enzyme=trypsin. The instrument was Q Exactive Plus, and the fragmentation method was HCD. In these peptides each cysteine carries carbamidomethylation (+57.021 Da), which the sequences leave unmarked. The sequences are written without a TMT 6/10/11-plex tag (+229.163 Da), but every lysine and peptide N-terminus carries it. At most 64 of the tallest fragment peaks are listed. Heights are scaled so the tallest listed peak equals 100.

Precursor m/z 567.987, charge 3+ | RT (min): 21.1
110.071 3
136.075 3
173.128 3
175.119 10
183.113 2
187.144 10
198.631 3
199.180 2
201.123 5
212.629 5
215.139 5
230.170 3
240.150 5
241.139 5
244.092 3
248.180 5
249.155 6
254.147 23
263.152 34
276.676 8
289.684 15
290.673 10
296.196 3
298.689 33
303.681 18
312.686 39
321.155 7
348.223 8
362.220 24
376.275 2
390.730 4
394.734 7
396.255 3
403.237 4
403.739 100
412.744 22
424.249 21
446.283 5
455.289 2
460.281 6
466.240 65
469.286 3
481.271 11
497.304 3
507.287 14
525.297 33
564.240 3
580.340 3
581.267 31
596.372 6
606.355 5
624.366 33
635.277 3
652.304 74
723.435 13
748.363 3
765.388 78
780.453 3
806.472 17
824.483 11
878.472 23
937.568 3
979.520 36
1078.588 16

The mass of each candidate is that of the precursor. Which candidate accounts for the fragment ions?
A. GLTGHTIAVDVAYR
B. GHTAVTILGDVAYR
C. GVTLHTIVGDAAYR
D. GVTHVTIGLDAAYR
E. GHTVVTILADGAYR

Which one? E, GHTVVTILADGAYR. The b and y ions that match come to 1 for A, 5 for B, 2 for C, 13 for D and 20 for E.

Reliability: 0.99
Labelled peaks: H immonium 110.071; Y immonium 136.075; int. TV-28 173.128; y1 175.119; int. TV-18 183.113; int. TI-28 187.144; int. TV 201.123; b2^2 212.629; int. TI 215.139; intact tag 230.170; int. ADG 244.092; b3-18^2 254.147; b3^2 263.152; b4-18^2 303.681; b4^2 312.686; y2-17 321.155; b5^2 362.220; a2 396.255; b6-18^2 403.739; b6^2 412.744; b2 424.249; b7-18^2 460.281; y4 466.240; b7^2 469.286; a3 497.304; b3-18 507.287; b3 525.297; y5-17 564.240; y5 581.267; a4 596.372; b4-18 606.355; b4 624.366; y6-17 635.277; y6 652.304; b5 723.435; y7-17 748.363; y7 765.388; b6-18 806.472; b6 824.483; y8 878.472; b7 937.568; y9 979.520; y10 1078.588